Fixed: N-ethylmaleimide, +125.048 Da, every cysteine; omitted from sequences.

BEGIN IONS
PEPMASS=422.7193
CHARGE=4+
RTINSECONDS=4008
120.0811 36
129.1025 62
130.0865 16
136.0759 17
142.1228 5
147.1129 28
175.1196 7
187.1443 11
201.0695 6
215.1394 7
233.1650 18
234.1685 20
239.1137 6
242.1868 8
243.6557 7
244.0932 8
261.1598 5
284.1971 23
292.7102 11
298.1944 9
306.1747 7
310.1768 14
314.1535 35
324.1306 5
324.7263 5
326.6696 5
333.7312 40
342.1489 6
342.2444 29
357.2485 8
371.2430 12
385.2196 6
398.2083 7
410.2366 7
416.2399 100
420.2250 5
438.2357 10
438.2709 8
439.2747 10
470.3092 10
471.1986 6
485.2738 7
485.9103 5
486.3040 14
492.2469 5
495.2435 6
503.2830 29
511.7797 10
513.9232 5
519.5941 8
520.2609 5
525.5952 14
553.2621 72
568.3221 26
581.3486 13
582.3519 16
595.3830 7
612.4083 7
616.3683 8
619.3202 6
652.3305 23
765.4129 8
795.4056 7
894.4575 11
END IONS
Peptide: LTFRPHSTESFTHK
How sure: 90%
Elemental formula: C76H114N22O22; Calculated monoisotopic mass: 1686.8478 Da; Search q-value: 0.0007; Source protein: Another transcription unit protein (Atu, Q94546); Neutral mass: 1686.848 Da; Residues whose order the peaks leave open: F3-E9, S10-F11, T12-H13
Matched peaks:
ion	m/z
y1	147.11
y3	385.22
y5	619.32
y13^3+	525.60
b2	215.14
b11^2+	652.33
y1-H2O	129.10
y1-NH3	130.09
a2	187.14
Imm-F	120.08
Apparently also in the isolation window: KLKELVDQYK, charge 3, m/z 421.91; its peaks: b2 242.19, y2 310.18, y3 438.24, y4 553.26, b5 612.41, y6 765.41, y7 894.46

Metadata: Sample source (organism): Drosophila melanogaster. Sample conditions: strain: S2R+; material: cells; genotype: control knockdown (lacZ dsRNA). The digestion used trypsin. For these measurements the instrument was Q Exactive Plus and fragmentation was done by HCD.